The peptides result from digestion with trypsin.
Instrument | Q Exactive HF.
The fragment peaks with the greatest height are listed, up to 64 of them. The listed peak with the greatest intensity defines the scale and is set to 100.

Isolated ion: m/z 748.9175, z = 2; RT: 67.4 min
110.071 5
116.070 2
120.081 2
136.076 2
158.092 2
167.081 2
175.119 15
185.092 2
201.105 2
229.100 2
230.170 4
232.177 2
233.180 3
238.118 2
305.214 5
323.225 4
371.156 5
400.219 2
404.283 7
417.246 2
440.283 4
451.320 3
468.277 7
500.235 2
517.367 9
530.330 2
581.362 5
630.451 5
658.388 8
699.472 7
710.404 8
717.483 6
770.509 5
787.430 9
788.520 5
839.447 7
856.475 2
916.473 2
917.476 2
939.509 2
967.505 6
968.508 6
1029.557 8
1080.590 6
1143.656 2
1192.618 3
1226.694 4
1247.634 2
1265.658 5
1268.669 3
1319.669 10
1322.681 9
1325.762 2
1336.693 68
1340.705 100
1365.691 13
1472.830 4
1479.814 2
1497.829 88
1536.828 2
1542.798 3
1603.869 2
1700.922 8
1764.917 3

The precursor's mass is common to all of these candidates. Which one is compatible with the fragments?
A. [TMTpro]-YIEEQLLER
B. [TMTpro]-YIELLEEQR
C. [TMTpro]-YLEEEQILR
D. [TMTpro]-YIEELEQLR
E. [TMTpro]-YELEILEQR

[TMTpro]-YIEEQLLER, labeled A. b and y ions with a match: 13 for A, 7 for B, 10 for C, 9 for D and 7 for E.

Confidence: confident
Peak assignments:
175.119: y1
787.430: y6
658.388: y5
710.404: b3
1029.557: y8
839.447: b4
468.277: b1
968.508: b5 13C
1080.590: b6
967.505: b5
581.362: b2
305.214: cleaved tag
440.283: a1
136.076: Imm-Y
530.330: y4
417.246: y3
939.509: a5
916.473: y7
400.219: y3-NH3
158.092: y1-NH3